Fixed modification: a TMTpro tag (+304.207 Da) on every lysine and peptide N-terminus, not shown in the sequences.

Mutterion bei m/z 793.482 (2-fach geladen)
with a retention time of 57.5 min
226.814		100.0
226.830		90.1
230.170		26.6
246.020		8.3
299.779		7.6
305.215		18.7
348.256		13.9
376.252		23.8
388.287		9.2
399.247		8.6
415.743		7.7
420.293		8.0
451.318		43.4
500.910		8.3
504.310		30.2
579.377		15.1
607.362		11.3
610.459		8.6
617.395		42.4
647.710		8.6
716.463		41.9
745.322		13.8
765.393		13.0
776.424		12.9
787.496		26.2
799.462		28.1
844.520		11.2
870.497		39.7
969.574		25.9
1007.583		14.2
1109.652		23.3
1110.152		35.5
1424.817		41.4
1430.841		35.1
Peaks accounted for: {"305.22": "cleaved tag", "348.26": "a_1", "376.25": "b_1", "451.32": "y_1", "504.31": "b_2", "579.38": "y_2", "617.40": "b_3", "716.46": "b_4", "787.50": "b_5", "799.46": "y_4", "844.52": "b_6", "870.50": "y_5", "969.57": "y_6", "1007.58": "b_7"}
Top candidate: AQLVAGYQK (firm)
Chemical formula: C60[13C]14H122N14[15N]4O19
Calculated mass: 1584.9485 Da
Matched intensity: 44%
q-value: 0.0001
Protein: DNA polymerase III subunit alpha (dnaE, Q6MLD4)
Residues: 899-907
Species: Bdellovibrio bacteriovorus

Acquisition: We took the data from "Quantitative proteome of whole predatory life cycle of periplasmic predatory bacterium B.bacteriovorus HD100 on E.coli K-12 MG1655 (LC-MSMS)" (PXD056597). Material from Bdellovibrio bacteriovorus HD100 was analysed. The sample: strain: HD100 and K-12 MG1655; material: cell pellet; genotype: wild type; medium: Ca/HEPES buffer. The sample was digested using trypsin. Instrument of acquisition: Orbitrap Fusion Lumos.